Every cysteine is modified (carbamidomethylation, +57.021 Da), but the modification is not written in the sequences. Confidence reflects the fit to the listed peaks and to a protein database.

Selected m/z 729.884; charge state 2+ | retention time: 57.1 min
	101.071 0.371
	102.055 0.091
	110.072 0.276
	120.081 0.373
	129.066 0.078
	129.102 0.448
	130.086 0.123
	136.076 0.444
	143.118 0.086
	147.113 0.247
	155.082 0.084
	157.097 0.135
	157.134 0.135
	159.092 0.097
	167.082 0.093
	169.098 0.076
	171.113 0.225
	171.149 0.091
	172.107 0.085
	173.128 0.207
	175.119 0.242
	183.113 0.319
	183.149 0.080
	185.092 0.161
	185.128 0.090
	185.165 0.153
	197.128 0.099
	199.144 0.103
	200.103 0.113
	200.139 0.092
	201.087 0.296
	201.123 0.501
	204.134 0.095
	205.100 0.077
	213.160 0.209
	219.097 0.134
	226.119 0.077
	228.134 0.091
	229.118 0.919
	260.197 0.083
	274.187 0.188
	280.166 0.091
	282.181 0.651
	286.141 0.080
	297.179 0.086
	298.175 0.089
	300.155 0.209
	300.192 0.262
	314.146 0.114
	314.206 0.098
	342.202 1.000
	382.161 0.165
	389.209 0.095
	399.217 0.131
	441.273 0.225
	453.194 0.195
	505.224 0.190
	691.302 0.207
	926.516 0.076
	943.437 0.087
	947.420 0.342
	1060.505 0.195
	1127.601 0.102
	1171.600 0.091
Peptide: VTVVLGAQWGDEGK
Confidence in the match: near certain, 99%
Molecular formula: C65H103N17O21
Theoretical neutral mass: 1457.7514 Da
Matched intensity: 34%
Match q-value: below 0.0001
Observed mass: 1457.753 Da
Order not shown by the fragments: V1-T2, G6-Q8, G10-E12
Fragment matches: 147.113 y1+ | 204.134 y2+ | 505.224 y5+ | 691.302 y6+ | 947.420 y9+ | 1060.505 y10+ | 201.123 b2+ | 300.192 b3+ | 129.102 y1-H2O+ | 130.086 y1-NH3+ | 183.113 b2-H2O+ | 282.181 b3-H2O+ | 173.128 a2+ | 101.071 immonium Q | 102.055 immonium E | 159.092 immonium W

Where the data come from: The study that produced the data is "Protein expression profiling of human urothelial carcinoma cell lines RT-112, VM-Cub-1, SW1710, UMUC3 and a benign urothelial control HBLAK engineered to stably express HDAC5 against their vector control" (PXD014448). Organism of origin: Homo sapiens. Sample details: strain: RT-112; material: cultured cells; genotype: empty vector control; health: urothelial carcinoma; medium: DMEM GlutaMAX with 10% fetal calf serum. Digestion of the proteins employed trypsin. The spectra come from Q Exactive, and fragmentation was by HCD.